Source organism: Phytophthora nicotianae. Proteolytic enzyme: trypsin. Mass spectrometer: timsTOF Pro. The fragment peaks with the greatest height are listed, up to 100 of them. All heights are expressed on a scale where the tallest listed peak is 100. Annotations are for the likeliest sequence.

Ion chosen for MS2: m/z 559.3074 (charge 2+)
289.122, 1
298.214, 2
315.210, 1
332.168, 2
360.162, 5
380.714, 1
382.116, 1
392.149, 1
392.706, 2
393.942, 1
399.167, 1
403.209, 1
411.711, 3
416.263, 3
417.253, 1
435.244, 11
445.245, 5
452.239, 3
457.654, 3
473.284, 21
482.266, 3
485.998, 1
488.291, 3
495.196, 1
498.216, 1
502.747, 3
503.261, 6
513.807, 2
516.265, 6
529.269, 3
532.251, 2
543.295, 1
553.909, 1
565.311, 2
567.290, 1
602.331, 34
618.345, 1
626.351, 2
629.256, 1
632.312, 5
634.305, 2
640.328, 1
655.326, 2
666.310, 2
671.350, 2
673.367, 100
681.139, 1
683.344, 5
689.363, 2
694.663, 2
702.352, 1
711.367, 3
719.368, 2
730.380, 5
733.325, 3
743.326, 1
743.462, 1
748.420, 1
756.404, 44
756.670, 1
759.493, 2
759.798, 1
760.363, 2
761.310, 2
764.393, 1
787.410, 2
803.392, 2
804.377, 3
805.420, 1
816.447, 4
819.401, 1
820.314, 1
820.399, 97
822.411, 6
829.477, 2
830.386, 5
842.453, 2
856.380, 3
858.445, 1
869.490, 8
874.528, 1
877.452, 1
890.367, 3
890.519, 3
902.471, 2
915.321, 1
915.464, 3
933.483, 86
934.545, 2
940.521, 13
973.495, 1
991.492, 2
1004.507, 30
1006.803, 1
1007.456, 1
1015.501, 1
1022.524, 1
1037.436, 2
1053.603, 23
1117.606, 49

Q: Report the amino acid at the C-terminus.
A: R (arginine).

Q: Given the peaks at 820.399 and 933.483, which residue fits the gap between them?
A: Peak-to-peak difference 113.084; matches leucine or isoleucine (L/I), residue mass 113.084.

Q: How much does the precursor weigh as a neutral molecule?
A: Result 1116.600 Da; calc: (m/z − 1.00728) × 2.

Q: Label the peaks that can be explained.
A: {"673.367": "y6", "820.399": "y7", "933.483": "y8", "1117.606": "precursor", "756.404": "y7-CH4SO", "602.331": "y5", "473.284": "y4", "940.521": "y9-CH4SO", "869.490": "y8-CH4SO", "445.245": "b4", "416.263": "y3", "915.464": "y8-H2O", "298.214": "b3", "417.253": "a4", "702.352": "b7"}

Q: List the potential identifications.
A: IAIM(+15.99)AEGQLR
Reliability: secure, 99%

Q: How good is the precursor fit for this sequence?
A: Referenced to the computed m/z of 559.3053, the error is +3.7 ppm.

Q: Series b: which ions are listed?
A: b3, b4 and b7.

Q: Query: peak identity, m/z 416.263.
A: The ion y3 gives the peak at m/z 416.263; it corresponds to the last 3 residues (QLR), charge 1+.